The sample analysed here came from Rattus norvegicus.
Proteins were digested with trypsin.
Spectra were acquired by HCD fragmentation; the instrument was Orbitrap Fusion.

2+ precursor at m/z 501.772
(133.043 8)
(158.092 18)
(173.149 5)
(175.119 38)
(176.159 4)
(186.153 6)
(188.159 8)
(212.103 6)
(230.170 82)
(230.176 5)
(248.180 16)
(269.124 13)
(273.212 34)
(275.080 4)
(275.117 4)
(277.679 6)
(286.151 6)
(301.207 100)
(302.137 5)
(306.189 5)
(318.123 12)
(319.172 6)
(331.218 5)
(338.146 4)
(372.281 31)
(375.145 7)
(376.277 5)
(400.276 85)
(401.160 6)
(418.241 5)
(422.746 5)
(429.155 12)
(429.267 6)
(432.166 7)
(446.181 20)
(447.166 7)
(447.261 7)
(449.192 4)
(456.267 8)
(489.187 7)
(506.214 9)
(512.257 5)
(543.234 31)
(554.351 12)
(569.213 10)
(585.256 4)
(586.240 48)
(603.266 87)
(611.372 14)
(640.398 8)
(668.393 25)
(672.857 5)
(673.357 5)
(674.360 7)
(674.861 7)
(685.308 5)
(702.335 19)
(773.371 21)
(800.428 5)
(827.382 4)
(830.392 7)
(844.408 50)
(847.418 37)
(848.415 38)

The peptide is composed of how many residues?
Peptide length = 8 residues.

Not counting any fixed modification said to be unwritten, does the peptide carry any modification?
Yes. To report: a TMT 6/10/11-plex tag on the N-terminus and carbamidomethylation on C7.

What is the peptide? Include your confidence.
* (+229.16)-AVPGGGC(+57.02)R (near certain)

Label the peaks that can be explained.
133.043 → imm. C(cam)
158.092 → y1-NH3+
175.119 → y1+
212.103 → int(PGG)
230.170 → cleaved tag
269.124 → int(PGGG)
273.212 → a1+
275.080 → int(GGC(+57.02))
301.207 → b1+
302.137 → y6++
318.123 → y2-NH3+
372.281 → a2+
375.145 → y3-NH3+
400.276 → b2+
429.155 → int(PGGGC(+57.02))
432.166 → y4-NH3+
449.192 → y4+
489.187 → y5-NH3+
506.214 → y5+
554.351 → b4+
586.240 → y6-NH3+
603.266 → y6+
611.372 → b5+
640.398 → a6+
668.393 → b6+
685.308 → y7-NH3+
702.335 → y7+

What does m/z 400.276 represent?
The signal at m/z 400.276 is annotated b2+: the first 2 residues (AV), charge 1+.

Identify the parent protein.
RBR-type E3 ubiquitin transferase (Rnf31, E9PU29), residues 953 to 960; it is shared, with other genes numbering 1.